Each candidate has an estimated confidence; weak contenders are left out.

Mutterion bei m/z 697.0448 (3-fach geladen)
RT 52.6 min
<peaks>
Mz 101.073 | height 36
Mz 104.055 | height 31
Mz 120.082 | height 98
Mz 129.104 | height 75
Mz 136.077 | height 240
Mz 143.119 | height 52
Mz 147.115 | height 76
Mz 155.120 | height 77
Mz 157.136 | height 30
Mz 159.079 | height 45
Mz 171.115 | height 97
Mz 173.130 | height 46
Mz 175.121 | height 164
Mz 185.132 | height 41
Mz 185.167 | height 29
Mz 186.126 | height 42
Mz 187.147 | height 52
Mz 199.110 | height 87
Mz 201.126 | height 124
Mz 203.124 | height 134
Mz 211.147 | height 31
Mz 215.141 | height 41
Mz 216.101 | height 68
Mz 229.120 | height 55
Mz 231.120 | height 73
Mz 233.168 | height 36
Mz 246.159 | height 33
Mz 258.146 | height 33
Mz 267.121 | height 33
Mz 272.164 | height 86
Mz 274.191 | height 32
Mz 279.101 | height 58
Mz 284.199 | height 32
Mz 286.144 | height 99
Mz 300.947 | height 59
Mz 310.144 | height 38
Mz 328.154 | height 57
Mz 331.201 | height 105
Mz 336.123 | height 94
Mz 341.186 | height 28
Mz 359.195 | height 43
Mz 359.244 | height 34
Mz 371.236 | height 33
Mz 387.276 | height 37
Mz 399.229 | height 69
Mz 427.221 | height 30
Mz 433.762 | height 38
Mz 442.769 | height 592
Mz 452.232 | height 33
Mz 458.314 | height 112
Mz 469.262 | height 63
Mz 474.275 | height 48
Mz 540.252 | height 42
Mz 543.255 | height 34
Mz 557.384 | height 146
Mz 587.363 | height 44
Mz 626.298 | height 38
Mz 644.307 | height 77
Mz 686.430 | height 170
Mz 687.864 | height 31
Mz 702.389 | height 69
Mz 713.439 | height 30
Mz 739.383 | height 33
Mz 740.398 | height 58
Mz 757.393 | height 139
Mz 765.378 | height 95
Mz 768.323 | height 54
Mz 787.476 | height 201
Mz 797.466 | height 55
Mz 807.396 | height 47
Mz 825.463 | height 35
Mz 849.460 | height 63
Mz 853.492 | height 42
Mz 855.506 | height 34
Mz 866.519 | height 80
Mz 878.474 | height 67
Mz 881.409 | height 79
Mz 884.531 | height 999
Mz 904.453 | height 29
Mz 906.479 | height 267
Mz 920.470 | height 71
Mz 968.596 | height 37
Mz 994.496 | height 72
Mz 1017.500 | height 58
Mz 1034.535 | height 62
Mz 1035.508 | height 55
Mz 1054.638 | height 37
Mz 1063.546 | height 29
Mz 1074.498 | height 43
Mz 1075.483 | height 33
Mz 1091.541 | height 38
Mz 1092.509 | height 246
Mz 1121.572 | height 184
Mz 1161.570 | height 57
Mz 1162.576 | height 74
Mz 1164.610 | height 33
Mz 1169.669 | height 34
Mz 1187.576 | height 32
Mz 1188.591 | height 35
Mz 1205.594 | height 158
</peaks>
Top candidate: KNDGQTIYDGLPTEVALVR
Confidence in the match: very high, 99%
Formula: C91H149N25O31
Precursor mass error: +13.1 ppm
Explained intensity: 58%
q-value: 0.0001
Residues the ladder does not order: K1-Q5
Peak identities: 101.073 Q immonium | 136.077 Y immonium | 143.119 internal GL-CO | 157.136 internal AL-CO | 171.115 internal GL | 175.121 y1 | 185.132 internal AL | 187.147 internal TI-CO | 199.110 internal PT | 201.126 internal EV-CO | 211.147 internal LP | 215.141 internal TI | 229.120 internal EV | 274.191 y2 | 279.101 internal YD | 284.199 internal VAL | 286.144 internal DGL | 310.144 internal PTE-H2O | 328.154 internal PTE | 336.123 internal YDG | 387.276 y3 | 427.221 internal PTEV | 433.762 y8-H2O 2+ | 442.769 y8 2+ | 458.314 y4 | 543.255 b5 | 557.384 y5 | 626.298 b6-H2O | 644.307 b6 | 686.430 y6 | 739.383 b7-H2O | 757.393 b7 | 787.476 y7 | 807.396 b15-H2O 2+ | 866.519 y8-H2O | 884.531 y8 | 1054.638 y10 | 1074.498 b10-H2O | 1075.483 b10-NH3 | 1092.509 b10 | 1169.669 y11 | 1187.576 b11-H2O | 1205.594 b11
Probably co-isolated: TGISQGFDIDIAR (2+, m/z 696.87): 159.079 b2 | 246.159 y2 | 272.164 b3 | 359.195 b4 | 359.244 y3 | 474.275 y4 | 702.389 y6 | 849.460 y7 | 906.479 y8 | 1034.535 y9 | 1121.572 y10

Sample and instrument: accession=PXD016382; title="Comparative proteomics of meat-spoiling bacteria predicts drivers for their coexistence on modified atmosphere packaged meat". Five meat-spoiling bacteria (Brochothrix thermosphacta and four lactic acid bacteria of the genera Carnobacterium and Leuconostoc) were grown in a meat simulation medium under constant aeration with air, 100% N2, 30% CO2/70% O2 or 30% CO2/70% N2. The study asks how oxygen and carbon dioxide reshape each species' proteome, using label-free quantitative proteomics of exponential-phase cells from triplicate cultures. Sample conditions: material: bacterial cells; medium: meat simulation medium; time: exponential growth phase. Digestion of the proteins employed trypsin. Note that the data were acquired on Q Exactive HF-X with HCD fragmentation.